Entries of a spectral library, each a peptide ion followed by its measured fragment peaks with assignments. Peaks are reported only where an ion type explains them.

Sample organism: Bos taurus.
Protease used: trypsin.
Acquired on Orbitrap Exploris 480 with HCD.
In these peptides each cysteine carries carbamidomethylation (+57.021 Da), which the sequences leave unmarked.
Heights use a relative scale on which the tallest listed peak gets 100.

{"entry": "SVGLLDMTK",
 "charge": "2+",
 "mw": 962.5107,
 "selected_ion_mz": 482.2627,
 "mz": [129.1021, 130.0863, 143.1178, 147.1127, 159.1126, 171.1127, 187.1075, 201.1228, 229.1182, 230.1501, 244.1291, 248.1603, 284.1964, 342.2023, 348.1223, 361.1911, 379.2006, 399.2232, 494.2274, 589.3002, 607.3113, 720.3953, 759.4060, 777.4175],
 "int": [8, 4, 6, 7, 100, 5, 14, 1, 2, 2, 6, 9, 2, 1, 1, 1, 8, 7, 9, 1, 10, 3, 3, 35],
 "ann": ["y1-18", "y1-17", "int. GL-28", "y1", "a2", "int. GL", "b2", "int. LD-28", "int. LD", "y2-18", "b3", "y2", "int. GLL", "int. LLD", "int. DMT", "y3-18", "y3", "int. GLLD", "y4", "y5-18", "y5", "y6", "y7-18", "y7"]}
Est. probability: 0.99